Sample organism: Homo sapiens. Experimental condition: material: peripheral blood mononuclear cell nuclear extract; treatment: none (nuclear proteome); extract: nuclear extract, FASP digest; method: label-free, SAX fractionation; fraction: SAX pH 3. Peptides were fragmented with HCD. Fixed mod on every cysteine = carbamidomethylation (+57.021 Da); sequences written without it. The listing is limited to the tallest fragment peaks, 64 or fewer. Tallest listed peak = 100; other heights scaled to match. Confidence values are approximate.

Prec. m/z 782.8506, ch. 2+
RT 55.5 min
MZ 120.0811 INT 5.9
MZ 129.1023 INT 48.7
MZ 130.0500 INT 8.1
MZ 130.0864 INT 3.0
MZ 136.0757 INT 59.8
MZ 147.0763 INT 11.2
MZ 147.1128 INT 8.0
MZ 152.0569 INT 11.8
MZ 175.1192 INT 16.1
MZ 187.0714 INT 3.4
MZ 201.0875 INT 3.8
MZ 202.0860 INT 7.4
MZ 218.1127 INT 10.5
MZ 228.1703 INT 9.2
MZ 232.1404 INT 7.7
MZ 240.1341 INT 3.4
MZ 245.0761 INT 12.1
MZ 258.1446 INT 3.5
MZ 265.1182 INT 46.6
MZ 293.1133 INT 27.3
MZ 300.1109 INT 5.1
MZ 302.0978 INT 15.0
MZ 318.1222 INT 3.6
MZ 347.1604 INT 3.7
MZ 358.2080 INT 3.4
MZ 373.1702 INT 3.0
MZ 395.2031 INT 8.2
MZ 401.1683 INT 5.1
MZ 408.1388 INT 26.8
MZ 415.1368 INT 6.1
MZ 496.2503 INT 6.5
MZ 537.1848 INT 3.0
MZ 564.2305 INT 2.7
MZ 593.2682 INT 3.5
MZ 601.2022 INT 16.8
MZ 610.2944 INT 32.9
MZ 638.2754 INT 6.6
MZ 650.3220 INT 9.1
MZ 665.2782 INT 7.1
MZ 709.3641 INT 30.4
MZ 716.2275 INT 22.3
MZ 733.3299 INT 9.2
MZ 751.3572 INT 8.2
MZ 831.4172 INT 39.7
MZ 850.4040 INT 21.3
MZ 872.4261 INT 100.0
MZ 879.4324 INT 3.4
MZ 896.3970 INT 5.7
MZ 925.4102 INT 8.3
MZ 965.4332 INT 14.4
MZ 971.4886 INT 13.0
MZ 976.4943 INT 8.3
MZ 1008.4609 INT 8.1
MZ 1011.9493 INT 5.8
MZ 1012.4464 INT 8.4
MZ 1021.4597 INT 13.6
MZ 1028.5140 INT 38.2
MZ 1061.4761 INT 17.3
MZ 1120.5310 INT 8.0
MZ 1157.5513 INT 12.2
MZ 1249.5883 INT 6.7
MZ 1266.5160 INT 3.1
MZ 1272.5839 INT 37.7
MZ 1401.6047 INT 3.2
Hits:
1. YEDEGVYVNTYGR: 99%
Modified residues: none
Chemical formula: C69H97N17O25
Calculated mass: 1563.6842 Da
Mass error: +1.6 ppm
Intensity explained: 55%
Neutral mass: 1563.687 Da
Fragment matches:
imm Y 136.0757
y1+ 175.1192
EG internal 187.0714
y2+ 232.1404
ED internal 245.0761
a2+ 265.1182
b2+ 293.1133
DEG internal 302.0978
y3+ 395.2031
DEGV internal 401.1683
b3+ 408.1388
y4+ 496.2503
b4+ 537.1848
y5-NH3+ 593.2682
y5+ 610.2944
y6+ 709.3641
y7+ 872.4261
y8+ 971.4886
y9+ 1028.5140
y10+ 1157.5513
y11+ 1272.5839